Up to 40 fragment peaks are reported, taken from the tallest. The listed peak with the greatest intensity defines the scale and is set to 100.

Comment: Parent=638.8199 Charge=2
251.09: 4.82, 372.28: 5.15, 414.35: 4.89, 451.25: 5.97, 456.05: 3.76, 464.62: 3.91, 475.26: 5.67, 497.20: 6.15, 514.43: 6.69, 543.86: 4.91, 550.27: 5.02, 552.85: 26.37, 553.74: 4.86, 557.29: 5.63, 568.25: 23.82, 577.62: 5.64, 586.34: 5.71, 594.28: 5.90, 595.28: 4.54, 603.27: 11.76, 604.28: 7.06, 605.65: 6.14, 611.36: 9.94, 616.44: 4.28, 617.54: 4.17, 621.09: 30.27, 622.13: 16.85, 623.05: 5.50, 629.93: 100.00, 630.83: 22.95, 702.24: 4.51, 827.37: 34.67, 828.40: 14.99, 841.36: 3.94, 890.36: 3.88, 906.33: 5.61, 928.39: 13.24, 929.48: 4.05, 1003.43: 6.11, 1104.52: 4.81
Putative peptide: TATGDEVQTVQK [probable]
Modifications: none
Calculated mass: 1275.6307 Da
Mass error: -4.2 ppm
Explained intensity: 40%
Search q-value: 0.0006
Measured neutral mass: 1275.625 Da
Order taken from the database: T1-A2, G4-E6, T9-K12
Peak assignments: [(629.93, "precursor-H2O^2"), (552.85, "y10^2"), (928.39, "y8-H2O"), (603.27, "y5"), (1003.43, "y9"), (586.34, "y5-NH3"), (475.26, "y4"), (557.29, "b6-H2O"), (1104.52, "y10"), (702.24, "y6")]

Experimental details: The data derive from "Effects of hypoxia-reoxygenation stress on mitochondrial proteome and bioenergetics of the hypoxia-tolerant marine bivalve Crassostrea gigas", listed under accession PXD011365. Species sampled: Magallana gigas. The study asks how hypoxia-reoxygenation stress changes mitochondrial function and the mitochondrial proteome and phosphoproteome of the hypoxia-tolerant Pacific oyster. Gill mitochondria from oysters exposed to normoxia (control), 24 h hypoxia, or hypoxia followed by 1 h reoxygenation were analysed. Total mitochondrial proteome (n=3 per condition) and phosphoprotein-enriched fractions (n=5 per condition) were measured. The sample: material: gill mitochondria; extract: phosphoprotein-enriched mitochondrial proteins. The digest was prepared with trypsin. Fragment m/z values are accurate only to about 0.5.